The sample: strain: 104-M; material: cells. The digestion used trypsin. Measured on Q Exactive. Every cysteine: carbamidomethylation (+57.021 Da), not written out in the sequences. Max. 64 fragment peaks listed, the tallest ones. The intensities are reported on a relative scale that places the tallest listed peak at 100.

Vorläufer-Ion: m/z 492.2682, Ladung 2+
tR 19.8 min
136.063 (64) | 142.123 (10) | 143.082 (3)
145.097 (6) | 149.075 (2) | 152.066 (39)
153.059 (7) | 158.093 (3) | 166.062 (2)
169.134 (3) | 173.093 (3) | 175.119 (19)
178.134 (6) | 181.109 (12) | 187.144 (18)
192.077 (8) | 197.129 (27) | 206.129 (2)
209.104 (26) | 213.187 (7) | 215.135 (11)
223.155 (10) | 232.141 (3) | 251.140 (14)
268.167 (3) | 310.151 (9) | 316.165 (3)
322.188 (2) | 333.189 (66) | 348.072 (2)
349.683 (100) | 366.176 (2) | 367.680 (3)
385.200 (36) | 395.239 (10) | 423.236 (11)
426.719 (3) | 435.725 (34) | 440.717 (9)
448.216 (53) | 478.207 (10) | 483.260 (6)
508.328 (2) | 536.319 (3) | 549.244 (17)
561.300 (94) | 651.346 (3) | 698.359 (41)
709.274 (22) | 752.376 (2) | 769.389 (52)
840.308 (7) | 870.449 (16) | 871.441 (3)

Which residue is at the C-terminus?
R, arginine.

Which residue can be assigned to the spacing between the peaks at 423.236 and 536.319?
For a gap of 113.083, the match is leucine or isoleucine (L/I), with residue mass 113.084.

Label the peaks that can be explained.
175.119 y1 +R
232.141 y2 +G
333.189 y3 +T
448.216 y4 +D
561.300 y5 +L
698.359 y6 +H
349.683 y6²⁺
769.389 y7 +A
385.200 y7²⁺
870.449 y8 +T
435.725 y8²⁺
423.236 b4
536.319 b5 +L
651.346 b6 +D
158.093 y1-NH3
316.165 y3-NH3
752.376 y7-NH3
426.719 y8-H2O²⁺
197.129 b2-H2O
268.167 b3-H2O
187.144 a2
395.239 a4
508.328 a5
483.260 precursor-H2O²⁺
145.097 int(TA-CO)
173.093 int(TA)
181.109 int(AH-CO)
209.104 int(AH)
310.151 int(TAH)
322.188 int(AHL)
366.176 int(HLD)

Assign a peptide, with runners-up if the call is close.
LTAHLDTGR
Confidence: 0.99

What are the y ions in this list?
y1, y2, y3, y4, y5, y6, y7 and y8.